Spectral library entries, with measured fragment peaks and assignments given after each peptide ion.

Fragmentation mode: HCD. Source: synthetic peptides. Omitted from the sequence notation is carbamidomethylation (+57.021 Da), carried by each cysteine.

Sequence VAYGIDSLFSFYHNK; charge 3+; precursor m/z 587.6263
120.081 136 Imm-F
136.076 347 Imm-Y
143.118 504 a_2
147.112 49 y_1
171.113 442 b_2
171.149 102
199.180 59
207.113 70
221.092 67 internal YG
261.155 121 y_2
292.129 52 internal AYG
398.215 122 y_3
449.206 109 internal YGID
471.727 57 y_7²⁺
530.796 59
530.924 84 y_13³⁺
531.253 97
561.277 132 y_4
611.367 56
629.294 178 y_10²⁺
667.406 48
685.842 153 y_11²⁺
708.349 110 y_5
714.351 461 y_12²⁺
716.942 69
739.914 53
768.399 95
781.464 264
786.875 88 y_13-H2O²⁺
787.374 99 y_13-NH3²⁺
795.381 300 y_6
795.883 899 y_13²⁺
796.384 999 y_13²⁺ isotope
831.399 373 y_14²⁺
832.390 90
942.447 381 y_7
1055.534 82 y_8
1142.565 140 y_9
1257.582 170 y_10
1258.601 129
Estimated confidence: 0.99

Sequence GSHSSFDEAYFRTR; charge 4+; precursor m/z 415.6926
110.071 28 Imm-H
120.081 208 Imm-F
136.076 37 Imm-Y
175.119 27 y_1
207.113 26
217.082 35 internal DE-CO
245.077 41 internal DE
270.122 56
270.613 61
279.127 138
279.618 28
288.132 526
290.171 76 y_4²⁺
293.124 27 b_6-H2O²⁺
336.640 36
345.645 45
359.643 46 b_7²⁺
365.703 32
369.151 30 b_4
370.938 29
371.703 252 y_5²⁺
384.166 30
386.937 41
407.222 632 y_6²⁺
438.173 98 b_5-H2O
456.183 62 b_5
462.738 201 y_7-H2O²⁺
465.240 31
471.743 737 y_7²⁺
489.250 28
511.246 56
520.251 115 y_8-H2O²⁺
525.244 27
529.256 999 y_8²⁺
562.309 42 y_4-NH3
573.326 28
585.240 49 b_6-H2O
602.791 37 y_9²⁺
603.247 39 b_6
718.279 68 b_7
Estimated confidence: 0.99

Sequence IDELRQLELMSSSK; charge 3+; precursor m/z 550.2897
120.081 37
129.102 49 y_1-H2O
159.092 67
171.113 35
189.087 107
199.181 38
201.123 86 a_2
217.082 140
229.118 143 b_2
378.206 34 b_6²⁺
408.208 76 y_4
420.750 71
453.567 29
458.909 36
459.243 38
494.279 75
499.269 65 b_8²⁺
501.769 83
531.267 30
539.249 119 y_5
544.285 36 parent-H2O³⁺
589.813 70 y_10²⁺
594.820 186
646.356 137 y_11²⁺
652.333 159 y_6
674.339 44
687.860 470
701.871 36 y_12-H2O²⁺
702.372 52 y_12-H2O²⁺ isotope
710.877 491 y_12²⁺
755.404 55 b_6
759.386 49 y_13-H2O²⁺
759.882 74 y_13-NH3²⁺
768.390 999 y_13²⁺
781.374 83 y_7
795.897 63
796.397 77
816.425 39
872.490 33
997.530 60 b_8
Estimated confidence: 0.99

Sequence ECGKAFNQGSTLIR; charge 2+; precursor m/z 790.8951
175.119 26 y_1
186.123 21 internal GK
290.081 18 b_2
457.187 18 b_4-H2O
475.196 17 b_4
528.223 19 b_5-H2O
546.233 24 b_5
617.851 11 y_11²⁺
646.367 64 y_12²⁺
646.859 24
693.304 21 b_6
726.372 62 y_13²⁺
772.884 13
773.381 57
774.447 16 y_7
781.358 14
781.891 999 parent-H2O²⁺
782.877 55
888.490 41 y_8
1035.558 44 y_9
1106.594 69 y_10
1291.720 11 y_12
1406.664 12 b_13
Estimated confidence: 0.99

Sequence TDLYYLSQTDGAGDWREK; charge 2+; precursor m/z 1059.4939
110.071 194
120.081 90
129.102 112 y_1-H2O
136.076 327 Imm-Y
147.113 170 y_1
159.091 123 Imm-W
175.119 94
217.081 400 b_2
221.102 98
248.161 196
249.098 193
249.160 248 internal LY-CO
267.108 395
277.155 205 internal LY
299.138 199 internal YY-CO
327.133 192 internal YY
330.166 667 b_3
380.141 84
380.193 243
392.182 109 internal DLY
395.229 112
448.209 107
465.233 170 a_4
490.238 202
493.229 134 b_4
517.256 95
601.306 121 y_4-NH3
611.298 141
618.335 999 y_4
628.300 89
790.363 177
902.456 145
918.440 627 y_8
1033.459 149 y_9
1134.509 180 y_10
1331.597 88 y_12-H2O
1349.605 399 y_12
1350.632 99
1462.701 271 y_13
1625.753 110 y_14
Estimated confidence: 0.99